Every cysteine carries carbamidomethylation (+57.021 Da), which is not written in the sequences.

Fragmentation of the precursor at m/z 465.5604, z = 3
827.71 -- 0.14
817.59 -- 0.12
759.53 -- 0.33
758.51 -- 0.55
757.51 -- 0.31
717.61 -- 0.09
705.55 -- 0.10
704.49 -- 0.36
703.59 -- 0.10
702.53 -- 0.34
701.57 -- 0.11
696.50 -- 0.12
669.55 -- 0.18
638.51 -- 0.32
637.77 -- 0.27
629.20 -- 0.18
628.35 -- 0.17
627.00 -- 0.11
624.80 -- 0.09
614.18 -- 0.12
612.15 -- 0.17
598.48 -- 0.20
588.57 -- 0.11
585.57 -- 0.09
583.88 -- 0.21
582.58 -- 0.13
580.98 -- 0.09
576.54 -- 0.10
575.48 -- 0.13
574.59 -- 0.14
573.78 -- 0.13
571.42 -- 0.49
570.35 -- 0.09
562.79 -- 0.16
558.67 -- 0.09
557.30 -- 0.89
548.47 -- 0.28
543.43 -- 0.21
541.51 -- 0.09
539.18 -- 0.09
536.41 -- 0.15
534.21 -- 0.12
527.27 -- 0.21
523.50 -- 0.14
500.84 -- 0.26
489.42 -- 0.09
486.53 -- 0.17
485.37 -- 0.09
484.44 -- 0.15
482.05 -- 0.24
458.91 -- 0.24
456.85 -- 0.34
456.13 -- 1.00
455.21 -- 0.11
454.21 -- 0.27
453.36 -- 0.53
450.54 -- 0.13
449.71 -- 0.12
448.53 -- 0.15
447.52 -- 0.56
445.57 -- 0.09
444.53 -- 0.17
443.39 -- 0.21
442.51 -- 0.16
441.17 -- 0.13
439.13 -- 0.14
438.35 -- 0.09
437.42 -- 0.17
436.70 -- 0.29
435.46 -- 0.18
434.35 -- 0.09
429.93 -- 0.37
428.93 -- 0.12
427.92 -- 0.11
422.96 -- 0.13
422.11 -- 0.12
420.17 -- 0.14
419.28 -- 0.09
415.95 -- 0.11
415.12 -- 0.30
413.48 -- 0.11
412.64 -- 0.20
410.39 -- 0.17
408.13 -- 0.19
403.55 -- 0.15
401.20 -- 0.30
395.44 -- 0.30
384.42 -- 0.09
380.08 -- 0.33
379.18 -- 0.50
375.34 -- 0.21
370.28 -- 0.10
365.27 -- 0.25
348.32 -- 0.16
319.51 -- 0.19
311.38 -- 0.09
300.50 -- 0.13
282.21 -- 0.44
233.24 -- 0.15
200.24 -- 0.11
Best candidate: GHGGYVGEDQIPR(+10.01), 0.99
Mods: a heavy SILAC label on R13
Mass error: -1.4 ppm
Explained intensity: 20%
Bonds covered: 7 of 12
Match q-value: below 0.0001
Ions assigned:
ion	m/z
b11²⁺	557.30
b8²⁺	379.18
b6	571.42
y2	282.21
y5	638.51
b8	757.51
y3	395.44
b10²⁺	500.84
y12²⁺	669.55
b7	628.35
y4	523.50
y6²⁺	384.42

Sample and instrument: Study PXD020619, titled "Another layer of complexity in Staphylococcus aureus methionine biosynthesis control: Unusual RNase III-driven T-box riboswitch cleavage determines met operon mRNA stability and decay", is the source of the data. The specimen is from Staphylococcus aureus subsp. aureus str. Newman. For digestion, trypsin was used. The data were collected using CID fragmentation. Fragment m/z values are accurate only to about 0.5.